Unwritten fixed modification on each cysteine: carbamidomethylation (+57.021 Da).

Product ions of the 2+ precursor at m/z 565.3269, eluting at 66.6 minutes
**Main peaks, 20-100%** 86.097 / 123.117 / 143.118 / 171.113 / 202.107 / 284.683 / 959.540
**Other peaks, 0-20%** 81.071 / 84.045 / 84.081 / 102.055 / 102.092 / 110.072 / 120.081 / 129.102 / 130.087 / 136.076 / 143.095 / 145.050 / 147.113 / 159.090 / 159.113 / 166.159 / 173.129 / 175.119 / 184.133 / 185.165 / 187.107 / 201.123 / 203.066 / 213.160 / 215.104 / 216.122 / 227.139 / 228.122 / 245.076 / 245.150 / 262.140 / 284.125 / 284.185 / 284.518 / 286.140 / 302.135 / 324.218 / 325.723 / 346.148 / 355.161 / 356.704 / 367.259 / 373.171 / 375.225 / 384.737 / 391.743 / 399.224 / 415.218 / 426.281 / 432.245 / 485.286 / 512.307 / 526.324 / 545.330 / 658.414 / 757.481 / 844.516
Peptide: AVDSVLLGLDK 0.99
Monoisotopic mass: 1128.6390 Da
Bonds covered: 9 of 10
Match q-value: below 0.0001
Protein: Aminopeptidase (Esi_0366_0009, D7FZE5)
Organism: Ectocarpus siliculosus
Precursor neutral mass: 1128.639 Da
Residues the ladder does not order: A1-V2
Fragment annotation: 147.113 y1; 262.140 y2; 375.225 y3; 432.245 y4; 545.330 y5; 658.414 y6; 757.481 y7; 844.516 y8; 959.540 y9; 171.113 b2; 286.140 b3; 373.171 b4; 129.102 y1-H2O; 130.087 y1-NH3; 415.218 y4-NH3; 355.161 b4-H2O; 143.118 a2; 159.113 int SV-CO; 185.165 int VL-CO; 187.107 int SV; 203.066 int DS; 213.160 int VL; 215.104 int VD; 284.125 int VDS-H2O; 302.135 int VDS; 399.224 int LGLD; 84.081 imm. K-NH3; 86.097 imm. L/I

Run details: Sampled organism(s): Ectocarpus siliculosus. Sample details: strain: Ec32; material: histones from isolated nuclei; extract: acid-extracted histones, SDS-PAGE gel band, protease digest. The protease used was trypsin. Instrument: Q Exactive HF-X; fragmentation: HCD.